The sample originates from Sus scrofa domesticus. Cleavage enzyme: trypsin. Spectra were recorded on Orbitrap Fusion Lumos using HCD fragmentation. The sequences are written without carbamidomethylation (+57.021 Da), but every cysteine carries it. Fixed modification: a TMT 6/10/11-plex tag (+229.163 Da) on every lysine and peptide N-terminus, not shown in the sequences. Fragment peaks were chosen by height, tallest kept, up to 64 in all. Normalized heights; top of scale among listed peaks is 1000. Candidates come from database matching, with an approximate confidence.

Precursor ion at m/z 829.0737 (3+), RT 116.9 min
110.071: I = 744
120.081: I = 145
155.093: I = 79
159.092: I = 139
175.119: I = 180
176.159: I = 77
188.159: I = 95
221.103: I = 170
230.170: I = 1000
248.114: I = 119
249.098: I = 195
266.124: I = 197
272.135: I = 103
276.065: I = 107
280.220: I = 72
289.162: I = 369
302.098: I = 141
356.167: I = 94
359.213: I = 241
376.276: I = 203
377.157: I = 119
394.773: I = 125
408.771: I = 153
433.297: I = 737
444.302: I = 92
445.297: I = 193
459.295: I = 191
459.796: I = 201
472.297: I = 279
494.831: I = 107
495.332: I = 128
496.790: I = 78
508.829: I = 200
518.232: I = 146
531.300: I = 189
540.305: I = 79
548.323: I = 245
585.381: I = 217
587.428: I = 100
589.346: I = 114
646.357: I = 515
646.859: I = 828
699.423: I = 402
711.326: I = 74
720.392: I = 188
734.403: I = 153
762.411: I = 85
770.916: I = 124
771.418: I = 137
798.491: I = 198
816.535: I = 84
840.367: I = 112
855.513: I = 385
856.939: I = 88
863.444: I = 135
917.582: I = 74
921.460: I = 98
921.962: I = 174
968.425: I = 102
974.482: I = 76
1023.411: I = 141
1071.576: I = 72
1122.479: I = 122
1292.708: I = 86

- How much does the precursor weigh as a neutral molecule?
  The value is 2484.199 Da, the product of (m/z − 1.00728) and 3.

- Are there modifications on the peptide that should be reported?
  No, none.

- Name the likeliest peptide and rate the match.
    EIINVGHSFHVNFEDNDNR, firm, 99%

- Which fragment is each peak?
  175.119 y1 | 289.162 y2 | 518.232 y4 | 1023.411 y8 | 1122.479 y9 | 359.213 b1 | 472.297 b2 | 585.381 b3 | 699.423 b4 | 798.491 b5 | 855.513 b6 | 496.790 b7 2+ | 540.305 b8 2+ | 272.135 y2-NH3 | 531.300 b8-H2O 2+ | 444.302 a2 | 110.071 imm(H) | 120.081 imm(F) | 230.170 whole tag